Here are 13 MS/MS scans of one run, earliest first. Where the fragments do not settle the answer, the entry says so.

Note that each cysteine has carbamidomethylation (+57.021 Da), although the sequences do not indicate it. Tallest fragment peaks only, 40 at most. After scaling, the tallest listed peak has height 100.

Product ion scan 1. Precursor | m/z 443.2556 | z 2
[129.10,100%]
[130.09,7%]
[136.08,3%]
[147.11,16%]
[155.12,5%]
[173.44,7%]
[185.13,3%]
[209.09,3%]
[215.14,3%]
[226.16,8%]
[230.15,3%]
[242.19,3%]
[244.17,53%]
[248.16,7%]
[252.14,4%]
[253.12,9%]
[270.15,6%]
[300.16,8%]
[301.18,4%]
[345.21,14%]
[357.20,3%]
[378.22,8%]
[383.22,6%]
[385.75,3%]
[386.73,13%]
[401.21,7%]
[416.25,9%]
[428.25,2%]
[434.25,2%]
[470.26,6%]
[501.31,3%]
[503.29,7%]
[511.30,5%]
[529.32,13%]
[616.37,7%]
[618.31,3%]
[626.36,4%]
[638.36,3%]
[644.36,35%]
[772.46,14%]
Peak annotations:
147.11 → y_1 +K
248.16 → y_2 +T
416.25 → y_4 +PA
503.29 → y_5 +S
616.37 → y_6 +L
270.15 → b_2 +[Delta:H(2)C(2)]-DK
470.26 → b_4 +LS
638.36 → b_6 +PA
129.10 → y_1-18
130.09 → y_1-17
230.15 → y_2-18
301.18 → y_3-18
252.14 → b_2-18
253.12 → b_2-17
434.25 → precursor-18^2
Putative peptide: [Delta:H(2)C(2)]-DKLSPATK
P(correct): 0.85
Could also be: another sequence or form 0.15
Calculated mass: 884.4967 Da; Precursor mass error: -0.1 ppm; Bond coverage: 5 of 7; Precursor neutral mass: 884.497 Da

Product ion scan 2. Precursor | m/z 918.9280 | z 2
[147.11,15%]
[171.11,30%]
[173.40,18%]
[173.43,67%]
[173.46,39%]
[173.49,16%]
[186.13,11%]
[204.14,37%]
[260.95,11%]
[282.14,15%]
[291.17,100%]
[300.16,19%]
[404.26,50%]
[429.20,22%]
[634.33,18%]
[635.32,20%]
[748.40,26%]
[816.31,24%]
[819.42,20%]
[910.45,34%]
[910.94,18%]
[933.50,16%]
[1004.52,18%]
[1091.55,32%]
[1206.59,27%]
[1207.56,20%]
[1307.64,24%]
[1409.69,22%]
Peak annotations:
147.11 → y_1 +K
204.14 → y_2 +G
291.17 → y_3 +S
404.26 → y_4 +I
634.33 → y_6 +TE
748.40 → y_7 +N
819.42 → y_8 +A
1004.52 → y_10 +AN
1091.55 → y_11 +S
1206.59 → y_12 +D
1307.64 → y_13 +T
171.11 → b_1 +[Acetyl]-K
300.16 → b_2 +E
429.20 → b_3 +E
186.13 → y_2-18
282.14 → b_2-18
816.31 → b_7-17
Putative peptide: [Acetyl]-KEETTDSANANTEISGK
P(correct): 0.90
Calculated mass: 1835.8385 Da; Precursor mass error: +1.6 ppm; Bond coverage: 14 of 16; Precursor neutral mass: 1835.841 Da

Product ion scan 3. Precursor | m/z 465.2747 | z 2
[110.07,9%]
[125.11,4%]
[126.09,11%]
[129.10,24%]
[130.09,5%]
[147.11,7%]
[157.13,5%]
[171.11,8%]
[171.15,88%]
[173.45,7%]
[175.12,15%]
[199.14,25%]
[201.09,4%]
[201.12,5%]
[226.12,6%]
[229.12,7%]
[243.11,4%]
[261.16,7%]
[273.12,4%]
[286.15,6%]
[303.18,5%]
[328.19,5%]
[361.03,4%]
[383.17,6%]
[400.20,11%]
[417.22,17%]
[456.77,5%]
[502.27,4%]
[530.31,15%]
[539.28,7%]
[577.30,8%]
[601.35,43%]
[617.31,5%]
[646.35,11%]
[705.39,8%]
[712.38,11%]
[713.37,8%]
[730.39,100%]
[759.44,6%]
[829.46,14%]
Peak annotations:
147.11 → y_1 +K
261.16 → y_2 +N
646.35 → y_6
759.44 → y_7 +L
171.11 → b_1 +[Acetyl]-K
129.10 → y_1-18
130.09 → y_1-17
539.28 → b_5-17
456.77 → precursor-17^2
Putative peptide: [Acetyl]-KLTGNLNK
P(correct): 0.35
Could also be: another sequence or form 0.65
Precursor neutral mass: 928.535 Da

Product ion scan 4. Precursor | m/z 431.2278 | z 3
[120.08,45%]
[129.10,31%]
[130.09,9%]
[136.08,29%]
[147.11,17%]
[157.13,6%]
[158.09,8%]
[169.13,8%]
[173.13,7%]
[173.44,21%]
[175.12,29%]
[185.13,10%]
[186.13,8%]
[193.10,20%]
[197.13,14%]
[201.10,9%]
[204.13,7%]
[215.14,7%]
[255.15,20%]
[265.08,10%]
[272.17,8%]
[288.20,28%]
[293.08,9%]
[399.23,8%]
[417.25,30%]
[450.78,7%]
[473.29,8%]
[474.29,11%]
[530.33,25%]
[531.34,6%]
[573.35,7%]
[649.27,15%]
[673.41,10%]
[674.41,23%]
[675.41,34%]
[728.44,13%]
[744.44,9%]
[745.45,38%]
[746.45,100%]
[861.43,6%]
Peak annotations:
175.12 → y_1 +R
288.20 → y_2 +I
417.25 → y_3 +E
530.33 → y_4 +L
293.08 → b_2 +M[Dioxidation]E
649.27 → b_5 +NKN
158.09 → y_1-17
265.08 → a_2
Putative peptide: M[Dioxidation]ENKNLLEIR
P(correct): 0.90
Calculated mass: 1290.6602 Da; Precursor mass error: +1.1 ppm; Bond coverage: 6 of 9; Precursor neutral mass: 1290.662 Da

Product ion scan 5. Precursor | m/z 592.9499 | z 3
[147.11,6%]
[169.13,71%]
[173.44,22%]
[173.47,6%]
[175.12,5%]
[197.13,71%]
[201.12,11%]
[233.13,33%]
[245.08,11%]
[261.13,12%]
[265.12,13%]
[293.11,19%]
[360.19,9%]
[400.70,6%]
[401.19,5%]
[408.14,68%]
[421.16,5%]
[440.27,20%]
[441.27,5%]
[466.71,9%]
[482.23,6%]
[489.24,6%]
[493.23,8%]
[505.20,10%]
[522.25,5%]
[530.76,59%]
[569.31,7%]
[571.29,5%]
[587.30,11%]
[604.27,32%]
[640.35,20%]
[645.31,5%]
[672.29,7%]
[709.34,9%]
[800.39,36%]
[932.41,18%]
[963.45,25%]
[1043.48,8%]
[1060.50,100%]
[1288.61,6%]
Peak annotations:
147.11 → y_1 +K
440.27 → y_3 +HR
569.31 → y_4 +E
640.35 → y_5 +A
800.39 → y_6 +C
400.70 → y_6^2
963.45 → y_7 +Y
482.23 → y_7^2
1060.50 → y_8 +P
530.76 → y_8^2
587.30 → y_9^2 +I
1288.61 → y_10 +D
709.34 → y_11^2 +E
197.13 → b_2 +[Delta:H(2)C(2)]-VA
360.19 → b_3 +Y
489.24 → b_4 +E
604.27 → b_5 +D
1043.48 → y_8-17
522.25 → y_8-17^2
169.13 → a_2
233.13 → internal PY-28
245.08 → internal ED
261.13 → internal PY
265.12 → internal YE-28
293.11 → internal YE
408.14 → internal YED
421.16 → internal PYC
Putative peptide: [Delta:H(2)C(2)]-VAYEDIPYCAEHRK
P(correct): 0.90
Calculated mass: 1775.8301 Da; Precursor mass error: -1.3 ppm; Bond coverage: 11 of 13; Precursor neutral mass: 1775.828 Da

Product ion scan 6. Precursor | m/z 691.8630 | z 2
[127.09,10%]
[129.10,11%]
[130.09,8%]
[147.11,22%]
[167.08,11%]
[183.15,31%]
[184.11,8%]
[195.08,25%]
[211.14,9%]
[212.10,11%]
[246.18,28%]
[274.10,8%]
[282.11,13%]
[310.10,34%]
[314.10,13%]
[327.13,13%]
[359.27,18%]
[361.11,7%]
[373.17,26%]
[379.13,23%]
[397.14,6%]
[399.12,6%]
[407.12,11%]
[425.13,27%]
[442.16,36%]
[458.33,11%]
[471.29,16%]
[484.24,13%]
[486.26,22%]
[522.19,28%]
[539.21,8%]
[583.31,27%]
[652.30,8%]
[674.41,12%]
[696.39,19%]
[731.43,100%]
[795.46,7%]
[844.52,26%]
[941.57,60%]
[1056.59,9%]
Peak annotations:
147.11 → y_1 +K
246.18 → y_2 +V
359.27 → y_3 +I
458.33 → y_4 +V
674.41 → y_6 +SE
731.43 → y_7 +G
844.52 → y_8 +I
941.57 → y_9 +P
471.29 → y_9^2
1056.59 → y_10 +D
212.10 → b_2 +[Delta:H(2)C(2)]-QG
327.13 → b_3 +D
442.16 → b_4 +D
539.21 → b_5 +P
652.30 → b_6 +I
129.10 → y_1-18
130.09 → y_1-17
195.08 → b_2-17
310.10 → b_3-17
425.13 → b_4-17
522.19 → b_5-17
127.09 → a_1
184.11 → a_2
183.15 → internal PI-28
211.14 → internal PI
274.10 → internal GSE
373.17 → internal GSEV
484.24 → internal PIGSE
583.31 → internal PIGSEV
Putative peptide: [Delta:H(2)C(2)]-QGDDPIGSEVIVK
P(correct): 0.80
Could also be: another sequence or form 0.20
Precursor neutral mass: 1381.711 Da

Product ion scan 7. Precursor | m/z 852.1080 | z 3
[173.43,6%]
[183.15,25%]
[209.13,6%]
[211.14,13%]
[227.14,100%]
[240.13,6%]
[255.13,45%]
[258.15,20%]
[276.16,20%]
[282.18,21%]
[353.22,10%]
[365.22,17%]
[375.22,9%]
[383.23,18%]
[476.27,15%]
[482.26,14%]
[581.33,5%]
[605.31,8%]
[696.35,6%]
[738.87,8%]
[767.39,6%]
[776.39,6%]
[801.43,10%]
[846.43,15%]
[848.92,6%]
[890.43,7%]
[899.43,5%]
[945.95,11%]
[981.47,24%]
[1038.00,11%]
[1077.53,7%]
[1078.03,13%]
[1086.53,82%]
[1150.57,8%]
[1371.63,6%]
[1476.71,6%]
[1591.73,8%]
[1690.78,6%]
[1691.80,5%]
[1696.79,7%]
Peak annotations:
276.16 → y_2 +EK
375.22 → y_3 +V
476.27 → y_4 +T
605.31 → y_5 +E
801.43 → y_7 +PV
1476.71 → y_12
738.87 → y_12^2
1591.73 → y_13 +D
945.95 → y_16^2 +AEV
981.47 → y_17^2 +A
1038.00 → y_18^2 +I
1086.53 → y_19^2 +P
1150.57 → y_20^2 +K
767.39 → y_20^3
255.13 → b_2 +[Delta:H(2)C(2)]-EV
383.23 → b_3 +K
258.15 → y_2-18
1077.53 → y_19-18^2
1078.03 → y_19-17^2
365.22 → b_3-18
227.14 → a_2
846.43 → precursor-17^3
183.15 → internal PI-28
211.14 → internal PI
282.18 → internal PIA
353.22 → internal PIAA
581.33 → internal PIAAEV
Putative peptide: [Delta:H(2)C(2)]-EVKPIAAEVDENERFPVETVEK
P(correct): 0.85
Could also be: another sequence or form 0.15
Calculated mass: 2553.2962 Da; Precursor mass error: +2.3 ppm; Bond coverage: 12 of 21; Precursor neutral mass: 2553.302 Da

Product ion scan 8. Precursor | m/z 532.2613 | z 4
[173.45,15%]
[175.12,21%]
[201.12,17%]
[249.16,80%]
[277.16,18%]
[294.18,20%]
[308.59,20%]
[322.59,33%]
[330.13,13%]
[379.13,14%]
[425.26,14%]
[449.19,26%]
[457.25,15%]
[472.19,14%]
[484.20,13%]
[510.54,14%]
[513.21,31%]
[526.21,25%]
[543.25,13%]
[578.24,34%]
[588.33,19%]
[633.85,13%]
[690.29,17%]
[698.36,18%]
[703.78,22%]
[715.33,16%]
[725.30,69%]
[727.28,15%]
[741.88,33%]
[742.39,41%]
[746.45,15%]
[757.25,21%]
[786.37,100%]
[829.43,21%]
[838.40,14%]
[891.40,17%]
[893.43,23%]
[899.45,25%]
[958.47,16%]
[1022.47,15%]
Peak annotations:
175.12 → y_1 +R
425.26 → y_3 +HI
588.33 → y_4 +Y
893.43 → y_7 +SAM[Oxidation]
1022.47 → y_8 +E
891.40 → b_8
829.43 → y_7-64
958.47 → y_8-64
Putative peptide: YGKPCVDALVESAM[Oxidation]YHIR picked at isotope +1
P(correct): 0.85
Could also be: another sequence or form 0.15
Calculated mass: 2124.0132 Da; Bond coverage: 6 of 17; Precursor neutral mass: 2125.016 Da (M+1 peak)

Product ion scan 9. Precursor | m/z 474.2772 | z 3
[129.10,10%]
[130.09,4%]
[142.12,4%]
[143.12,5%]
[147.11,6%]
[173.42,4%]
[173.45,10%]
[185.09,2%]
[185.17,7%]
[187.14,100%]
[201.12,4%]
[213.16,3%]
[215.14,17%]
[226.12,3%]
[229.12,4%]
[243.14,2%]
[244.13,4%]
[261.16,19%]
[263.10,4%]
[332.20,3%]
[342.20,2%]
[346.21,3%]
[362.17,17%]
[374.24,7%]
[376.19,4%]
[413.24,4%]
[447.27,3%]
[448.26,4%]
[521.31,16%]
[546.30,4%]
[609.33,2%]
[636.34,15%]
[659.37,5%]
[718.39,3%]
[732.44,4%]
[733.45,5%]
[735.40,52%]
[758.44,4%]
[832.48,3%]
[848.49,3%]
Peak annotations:
147.11 → y_1 +K
346.21 → y_3 +AQ
546.30 → y_5 +AE
659.37 → y_6 +I
758.44 → y_7 +V
448.26 → y_8^2 +H
229.12 → b_2 +[Delta:H(2)C(2)]-TT
342.20 → b_3 +L
413.24 → b_4 +A
332.20 → b_6^2 +LH
129.10 → y_1-18
130.09 → y_1-17
201.12 → a_2
Putative peptide: [Delta:H(2)C(2)]-TTLALHVIAEAQK
P(correct): 0.40
Could also be: another sequence or form 0.60
Precursor neutral mass: 1419.810 Da

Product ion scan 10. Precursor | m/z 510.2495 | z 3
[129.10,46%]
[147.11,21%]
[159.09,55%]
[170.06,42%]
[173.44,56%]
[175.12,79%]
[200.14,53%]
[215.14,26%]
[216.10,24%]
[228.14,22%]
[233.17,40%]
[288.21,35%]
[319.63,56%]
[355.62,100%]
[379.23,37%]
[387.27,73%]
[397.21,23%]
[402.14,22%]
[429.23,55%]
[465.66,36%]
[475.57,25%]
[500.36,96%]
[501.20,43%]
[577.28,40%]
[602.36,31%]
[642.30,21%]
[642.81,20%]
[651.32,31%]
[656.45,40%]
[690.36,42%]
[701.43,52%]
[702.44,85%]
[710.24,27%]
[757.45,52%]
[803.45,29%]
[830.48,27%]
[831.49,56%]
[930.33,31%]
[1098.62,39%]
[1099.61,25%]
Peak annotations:
175.12 → y_1 +R
288.21 → y_2 +I
387.27 → y_3 +V
500.36 → y_4 +I
656.45 → y_6 +GV
651.32 → y_11^2
228.14 → b_2 +NI
710.24 → b_6
930.33 → b_8 +YG
200.14 → a_2
Putative peptide: NIEAEDYGVIVIR with a calcium ion in place of two protons (+37.947 Da) (unlocalised)
P(correct): 0.90
Precursor neutral mass: 1527.727 Da

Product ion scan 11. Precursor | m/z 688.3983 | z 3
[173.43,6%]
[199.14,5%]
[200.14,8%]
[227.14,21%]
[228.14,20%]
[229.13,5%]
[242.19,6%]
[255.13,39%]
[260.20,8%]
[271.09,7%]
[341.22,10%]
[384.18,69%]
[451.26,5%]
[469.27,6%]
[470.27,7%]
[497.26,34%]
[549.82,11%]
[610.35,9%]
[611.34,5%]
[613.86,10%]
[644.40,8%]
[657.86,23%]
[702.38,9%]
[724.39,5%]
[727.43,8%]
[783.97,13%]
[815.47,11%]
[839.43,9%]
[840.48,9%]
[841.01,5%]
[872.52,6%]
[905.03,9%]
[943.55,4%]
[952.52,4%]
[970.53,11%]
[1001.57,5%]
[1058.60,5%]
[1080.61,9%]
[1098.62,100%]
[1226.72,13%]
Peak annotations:
260.20 → y_2 +IK
872.52 → y_7
1001.57 → y_8 +E
1098.62 → y_9 +P
549.82 → y_9^2
1226.72 → y_10 +K
613.86 → y_10^2
727.43 → y_12^2 +NI
783.97 → y_13^2 +I
905.03 → y_15^2 +EI
255.13 → b_2 +[Delta:H(2)C(2)]-ID
384.18 → b_3 +E
497.26 → b_4 +I
610.35 → b_5 +I
724.39 → b_6 +N
242.19 → y_2-18
1080.61 → y_9-18
227.14 → a_2
469.27 → a_4
200.14 → internal IN-28
228.14 → internal IN
341.22 → internal IIN
470.27 → internal EIIN
Putative peptide: [Delta:H(2)C(2)]-IDEIINIKPEIDRVEIK
P(correct): 0.90
Calculated mass: 2062.1674 Da; Precursor mass error: +2.7 ppm; Bond coverage: 10 of 16; Precursor neutral mass: 2062.173 Da

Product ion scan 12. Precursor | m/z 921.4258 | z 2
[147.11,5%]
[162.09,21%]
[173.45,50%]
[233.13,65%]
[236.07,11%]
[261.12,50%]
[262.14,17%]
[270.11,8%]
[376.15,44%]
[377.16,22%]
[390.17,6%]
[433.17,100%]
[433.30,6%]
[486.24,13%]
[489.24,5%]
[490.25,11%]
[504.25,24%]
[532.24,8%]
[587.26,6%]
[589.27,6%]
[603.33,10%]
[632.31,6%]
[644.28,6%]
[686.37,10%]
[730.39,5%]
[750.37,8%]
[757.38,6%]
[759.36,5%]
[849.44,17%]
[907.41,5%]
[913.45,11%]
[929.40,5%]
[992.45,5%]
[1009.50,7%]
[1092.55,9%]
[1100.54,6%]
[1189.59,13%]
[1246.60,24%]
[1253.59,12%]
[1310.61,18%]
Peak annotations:
147.11 → y_1 +K
262.14 → y_2 +D
377.16 → y_3 +D
490.25 → y_4 +I
603.33 → y_5 +L
750.37 → y_6 +M[Oxidation]
913.45 → y_7 +Y
1253.59 → y_10 +PGW
1310.61 → y_11 +G
261.12 → b_2 +[Delta:H(2)C(2)]-YA
376.15 → b_3 +D
433.17 → b_4 +G
532.24 → b_5 +V
589.27 → b_6 +G
929.40 → b_9 +PGW
686.37 → y_6-64
849.44 → y_7-64
1092.55 → y_9-64
1189.59 → y_10-64
162.09 → a_1
233.13 → a_2
504.25 → a_5
489.24 → internal M[Oxidation]LID
Putative peptide: [Delta:H(2)C(2)]-YADGVGPGWYM[Oxidation]LIDDK
P(correct): 0.90
Calculated mass: 1840.8342 Da; Precursor mass error: +1.6 ppm; Bond coverage: 12 of 15; Precursor neutral mass: 1840.837 Da

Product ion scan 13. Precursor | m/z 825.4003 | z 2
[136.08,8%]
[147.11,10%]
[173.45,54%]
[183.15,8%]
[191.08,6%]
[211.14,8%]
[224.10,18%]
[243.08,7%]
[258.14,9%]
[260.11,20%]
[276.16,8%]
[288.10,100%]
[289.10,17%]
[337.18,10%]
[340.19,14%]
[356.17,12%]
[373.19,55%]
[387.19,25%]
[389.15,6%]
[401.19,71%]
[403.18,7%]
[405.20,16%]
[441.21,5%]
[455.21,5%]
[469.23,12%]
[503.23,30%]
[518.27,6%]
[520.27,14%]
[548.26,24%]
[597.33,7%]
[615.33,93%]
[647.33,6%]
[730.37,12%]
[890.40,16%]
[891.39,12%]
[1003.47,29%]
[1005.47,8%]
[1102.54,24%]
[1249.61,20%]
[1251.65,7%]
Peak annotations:
147.11 → y_1 +K
276.16 → y_2 +E
405.20 → y_3 +E
518.27 → y_4 +I
615.33 → y_5 +P
730.37 → y_6 +D
890.40 → y_7 +C
1003.47 → y_8 +L
1102.54 → y_9 +V
1249.61 → y_10 +F
288.10 → b_2 +[Delta:H(2)C(2)]-M[Oxidation]N
401.19 → b_3 +L
548.26 → b_4 +F
647.33 → b_5 +V
258.14 → y_2-18
387.19 → y_3-18
597.33 → y_5-18
224.10 → b_2-64
337.18 → b_3-64
260.11 → a_2
373.19 → a_3
183.15 → internal PI-28
211.14 → internal PI
340.19 → internal PIE
455.21 → internal DPIE
469.23 → internal PIEE
Putative peptide: [Delta:H(2)C(2)]-M[Oxidation]NLFVLCDPIEEK
P(correct): 0.90
Calculated mass: 1648.7841 Da; Precursor mass error: +1.2 ppm; Bond coverage: 11 of 12; Precursor neutral mass: 1648.786 Da

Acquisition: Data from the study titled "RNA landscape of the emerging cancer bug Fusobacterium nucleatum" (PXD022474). This one is from Fusobacterium nucleatum subsp. nucleatum ATCC 23726. The sample: strain: ATCC 23726. Cleaved with trypsin. Note that the data were acquired on Orbitrap Fusion with HCD fragmentation.